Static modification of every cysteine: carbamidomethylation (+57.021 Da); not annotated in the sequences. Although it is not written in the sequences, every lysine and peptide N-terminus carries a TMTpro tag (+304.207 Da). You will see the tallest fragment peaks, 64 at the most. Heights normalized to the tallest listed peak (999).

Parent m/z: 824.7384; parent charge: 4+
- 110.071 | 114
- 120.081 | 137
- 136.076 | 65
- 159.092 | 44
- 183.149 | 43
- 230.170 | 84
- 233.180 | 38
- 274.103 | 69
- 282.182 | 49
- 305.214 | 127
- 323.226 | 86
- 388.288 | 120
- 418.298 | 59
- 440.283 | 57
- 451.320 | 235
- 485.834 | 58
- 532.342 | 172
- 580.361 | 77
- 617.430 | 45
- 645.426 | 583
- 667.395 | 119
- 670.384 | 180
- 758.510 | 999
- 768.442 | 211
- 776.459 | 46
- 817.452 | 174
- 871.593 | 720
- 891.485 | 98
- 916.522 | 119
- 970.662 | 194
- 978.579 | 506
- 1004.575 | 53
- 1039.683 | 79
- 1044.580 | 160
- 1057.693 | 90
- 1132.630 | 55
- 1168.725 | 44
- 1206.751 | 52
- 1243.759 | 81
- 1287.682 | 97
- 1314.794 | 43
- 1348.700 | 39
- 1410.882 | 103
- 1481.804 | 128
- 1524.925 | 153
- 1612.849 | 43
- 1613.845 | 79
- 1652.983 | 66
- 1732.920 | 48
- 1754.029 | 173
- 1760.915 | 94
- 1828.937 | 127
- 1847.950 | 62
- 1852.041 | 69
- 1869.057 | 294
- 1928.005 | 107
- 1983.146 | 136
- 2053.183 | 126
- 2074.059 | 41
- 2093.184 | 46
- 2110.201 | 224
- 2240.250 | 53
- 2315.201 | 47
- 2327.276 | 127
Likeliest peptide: LNIIIVSEGAIDTQNKPITSEK, confident, 99%
Modifications: only the fixed ones
Error: +0.7 ppm
Matched intensity: 66%
Bond coverage: 20 of 21
Protein: ATP-dependent 6-phosphofructokinase, platelet type (Pfkp, P47860)
Protein positions: 266-287
Species: Rattus norvegicus
Observed mass: 3294.924 Da
Annotation: 274.103 is internal-SEG, 305.214 is intact tag, 418.298 is b1, 451.320 is y1, 532.342 is b2, 580.361 is y2, 617.430 is a3, 645.426 is b3, 667.395 is y3, 758.510 is b4, 768.442 is y4, 776.459 is internal-TQNK, 871.593 is b5, 970.662 is b6, 978.579 is y6, 1039.683 is b7-H2O, 1057.693 is b7, 1168.725 is b8-H2O, 1243.759 is b9, 1314.794 is b10, 1410.882 is y7, 1524.925 is y8, 1652.983 is y9, 1754.029 is y10, 1852.041 is y11-NH3, 1869.057 is y11, 2053.183 is y13, 2093.184 is y14-NH3, 2110.201 is y14

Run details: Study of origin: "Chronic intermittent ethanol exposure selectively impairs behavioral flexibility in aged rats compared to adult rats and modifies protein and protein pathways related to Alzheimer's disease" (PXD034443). In terms of species, the sample is from Rattus norvegicus. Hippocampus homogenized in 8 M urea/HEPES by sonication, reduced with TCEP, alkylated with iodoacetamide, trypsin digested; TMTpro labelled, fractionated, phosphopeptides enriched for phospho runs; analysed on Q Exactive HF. Recorded for this sample: material: hippocampus; time: young adult (8 weeks old at start); tmt mix: ethanol gavage and water gavage rats; fraction: 20. Proteolysis: trypsin. The experiment used Q Exactive HF as its mass spectrometer.